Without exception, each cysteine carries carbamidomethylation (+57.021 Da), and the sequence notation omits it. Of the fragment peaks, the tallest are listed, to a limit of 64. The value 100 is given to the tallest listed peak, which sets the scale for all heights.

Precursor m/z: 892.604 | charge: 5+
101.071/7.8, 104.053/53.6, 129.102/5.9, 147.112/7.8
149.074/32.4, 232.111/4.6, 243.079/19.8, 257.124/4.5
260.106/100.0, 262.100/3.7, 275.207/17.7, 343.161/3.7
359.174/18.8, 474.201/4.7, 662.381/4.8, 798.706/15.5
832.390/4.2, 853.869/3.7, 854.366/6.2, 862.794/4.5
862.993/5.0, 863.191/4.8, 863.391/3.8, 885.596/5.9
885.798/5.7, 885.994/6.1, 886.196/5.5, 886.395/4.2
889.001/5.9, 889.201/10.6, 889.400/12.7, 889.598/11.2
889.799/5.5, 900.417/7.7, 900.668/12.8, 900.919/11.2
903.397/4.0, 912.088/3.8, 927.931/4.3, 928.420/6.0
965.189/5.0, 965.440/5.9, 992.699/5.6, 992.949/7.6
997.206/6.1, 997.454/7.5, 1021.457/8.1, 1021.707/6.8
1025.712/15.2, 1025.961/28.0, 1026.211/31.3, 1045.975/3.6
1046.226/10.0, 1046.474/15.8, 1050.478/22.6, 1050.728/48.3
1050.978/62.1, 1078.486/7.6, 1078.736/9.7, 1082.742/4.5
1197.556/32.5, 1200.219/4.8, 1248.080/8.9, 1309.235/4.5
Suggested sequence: MQVDQEEPHVEEQQQQTPAENKAESEEMETSQAGSKDKK selected as M+1
Assignment confidence: 0.85
Monoisotopic mass: 4456.9871 Da | Matched intensity: 45% | Measured neutral mass: 4457.984 Da (M+1 peak) | Order not shown by the fragments: M1-Q2, Q5-E7, P8-Q14, P18-A33, G34-D37
Explained peaks:
m/z 101.071: immonium Q
m/z 104.053: immonium M
m/z 129.102: y1-H2O
m/z 147.112: y1
m/z 232.111: a2
m/z 243.079: b2-NH3
m/z 257.124: QQ internal
m/z 260.106: b2
m/z 275.207: y2
m/z 343.161: QVD internal
m/z 359.174: b3
m/z 474.201: b4
m/z 662.381: y6
m/z 798.706: y22³⁺
m/z 832.390: y23³⁺
m/z 854.366: b14²⁺
m/z 889.001: precursor-NH3⁵⁺
m/z 889.201: precursor-NH3⁵⁺ isotope
m/z 889.400: precursor-NH3⁵⁺ 2nd isotope
m/z 889.598: precursor-NH3⁵⁺ 3rd isotope
m/z 1197.556: y22²⁺
m/z 1200.219: y32³⁺
m/z 1248.080: y23²⁺

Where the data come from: Derived from Homo sapiens. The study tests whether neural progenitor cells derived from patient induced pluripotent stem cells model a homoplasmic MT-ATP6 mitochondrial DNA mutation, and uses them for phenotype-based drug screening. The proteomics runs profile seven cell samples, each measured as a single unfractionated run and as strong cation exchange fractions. Protease used: trypsin. Spectra were acquired by HCD fragmentation.